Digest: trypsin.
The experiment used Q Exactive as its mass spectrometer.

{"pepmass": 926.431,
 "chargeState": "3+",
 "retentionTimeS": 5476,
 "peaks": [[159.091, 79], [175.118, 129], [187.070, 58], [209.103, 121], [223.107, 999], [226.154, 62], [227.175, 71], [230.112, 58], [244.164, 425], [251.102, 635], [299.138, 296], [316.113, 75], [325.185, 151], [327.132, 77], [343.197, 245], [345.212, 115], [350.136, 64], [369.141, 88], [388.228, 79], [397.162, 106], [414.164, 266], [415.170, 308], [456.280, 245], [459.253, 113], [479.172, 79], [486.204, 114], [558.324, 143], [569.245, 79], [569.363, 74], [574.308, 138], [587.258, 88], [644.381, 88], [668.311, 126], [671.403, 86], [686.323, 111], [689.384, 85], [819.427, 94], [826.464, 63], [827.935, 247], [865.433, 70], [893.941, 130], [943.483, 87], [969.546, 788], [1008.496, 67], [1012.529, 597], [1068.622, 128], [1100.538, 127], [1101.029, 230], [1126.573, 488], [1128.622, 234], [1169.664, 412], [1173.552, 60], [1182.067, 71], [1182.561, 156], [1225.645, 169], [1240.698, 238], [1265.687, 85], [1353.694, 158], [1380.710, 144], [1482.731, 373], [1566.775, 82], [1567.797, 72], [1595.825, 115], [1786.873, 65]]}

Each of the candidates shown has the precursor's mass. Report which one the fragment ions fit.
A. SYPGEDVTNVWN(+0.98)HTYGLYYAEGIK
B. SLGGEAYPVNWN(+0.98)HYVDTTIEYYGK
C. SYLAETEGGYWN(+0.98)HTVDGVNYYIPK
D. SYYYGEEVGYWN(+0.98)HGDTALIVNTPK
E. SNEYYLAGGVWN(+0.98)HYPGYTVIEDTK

Select D (SYYYGEEVGYWN(+0.98)HGDTALIVNTPK). The matched b and y ions number 1 for A, 0 for B, 2 for C, 17 for D and 0 for E.

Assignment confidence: very high
Fragment ions: 244.164 is y2; 345.212 is y3; 459.253 is y4; 558.324 is y5; 671.403 is y6; 1128.622 is y11; 1265.687 is y12; 1380.710 is y13; 1566.775 is y14; 865.433 is y15++; 1786.873 is y16; 893.941 is y16++; 943.483 is y17++; 1101.029 is y20++; 1182.561 is y21++; 251.102 is b2; 414.164 is b3; 226.154 is y2-H2O; 1173.552 is y21-H2O++; 223.107 is a2; 316.113 is internal-GEE; 350.136 is internal-YGE; 159.091 is imm W